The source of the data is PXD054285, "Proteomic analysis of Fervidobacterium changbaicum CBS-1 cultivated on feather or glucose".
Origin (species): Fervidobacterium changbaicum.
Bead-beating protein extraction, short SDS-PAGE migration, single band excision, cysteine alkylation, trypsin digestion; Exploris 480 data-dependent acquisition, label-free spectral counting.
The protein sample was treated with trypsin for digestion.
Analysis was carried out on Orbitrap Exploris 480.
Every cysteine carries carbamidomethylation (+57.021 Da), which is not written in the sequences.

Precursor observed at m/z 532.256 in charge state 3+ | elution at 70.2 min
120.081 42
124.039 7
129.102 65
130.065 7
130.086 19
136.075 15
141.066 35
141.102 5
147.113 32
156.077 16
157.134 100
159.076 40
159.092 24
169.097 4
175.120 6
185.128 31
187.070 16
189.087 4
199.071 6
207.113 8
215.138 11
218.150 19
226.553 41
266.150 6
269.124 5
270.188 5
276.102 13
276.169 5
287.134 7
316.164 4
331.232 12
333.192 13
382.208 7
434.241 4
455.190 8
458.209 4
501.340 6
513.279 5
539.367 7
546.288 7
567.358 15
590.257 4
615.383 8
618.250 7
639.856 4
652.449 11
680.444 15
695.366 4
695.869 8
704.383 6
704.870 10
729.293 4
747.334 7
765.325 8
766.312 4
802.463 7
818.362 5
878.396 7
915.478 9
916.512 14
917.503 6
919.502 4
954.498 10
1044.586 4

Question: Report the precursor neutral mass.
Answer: Subtract 1.00728 from the m/z and multiply the result by 3: 1593.746 Da.

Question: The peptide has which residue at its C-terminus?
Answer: That is lysine (K).

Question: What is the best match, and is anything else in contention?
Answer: GEDTTHYFLPTWK
Match probability: 0.99
Not ruled out: -

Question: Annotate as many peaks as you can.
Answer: {"129.102": "y1-H2O", "120.081": "Imm-F", "159.076": "a2", "147.113": "y1", "159.092": "Imm-W", "130.086": "y1-NH3", "187.070": "b2", "136.075": "Imm-Y", "333.192": "y2", "954.498": "y7", "455.190": "int(DTTH)", "546.288": "y8++", "266.150": "y4++", "513.279": "y4-H2O", "434.241": "y3", "316.164": "y2-NH3"}

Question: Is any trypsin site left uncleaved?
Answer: None present.